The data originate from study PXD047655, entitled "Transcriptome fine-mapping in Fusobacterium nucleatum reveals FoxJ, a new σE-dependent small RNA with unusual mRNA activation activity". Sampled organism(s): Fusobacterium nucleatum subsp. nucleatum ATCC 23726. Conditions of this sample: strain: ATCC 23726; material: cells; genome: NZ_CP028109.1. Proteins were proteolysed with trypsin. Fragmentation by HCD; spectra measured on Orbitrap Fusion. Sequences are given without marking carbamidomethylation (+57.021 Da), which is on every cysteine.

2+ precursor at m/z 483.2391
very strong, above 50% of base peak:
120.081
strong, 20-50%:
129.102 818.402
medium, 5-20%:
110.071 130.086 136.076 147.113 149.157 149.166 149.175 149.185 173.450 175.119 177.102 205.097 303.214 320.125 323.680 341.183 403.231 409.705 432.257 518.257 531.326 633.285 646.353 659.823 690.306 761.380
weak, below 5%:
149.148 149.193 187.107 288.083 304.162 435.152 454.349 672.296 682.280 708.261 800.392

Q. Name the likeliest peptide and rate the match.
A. FGDDVERK (prob. 99%)

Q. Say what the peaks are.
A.
- immonium F, 120.081
- y1-H2O, 129.102
- y1-NH3, 130.086
- y1, 147.113
- a2, 177.102
- b2, 205.097
- int(GDD), 288.083
- y2, 303.214
- b3, 320.125
- y5^2+, 323.680
- y7^2+, 409.705
- y3, 432.257
- b4, 435.152
- y4, 531.326
- y5, 646.353
- y6, 761.380
- y7-H2O, 800.392
- y7, 818.402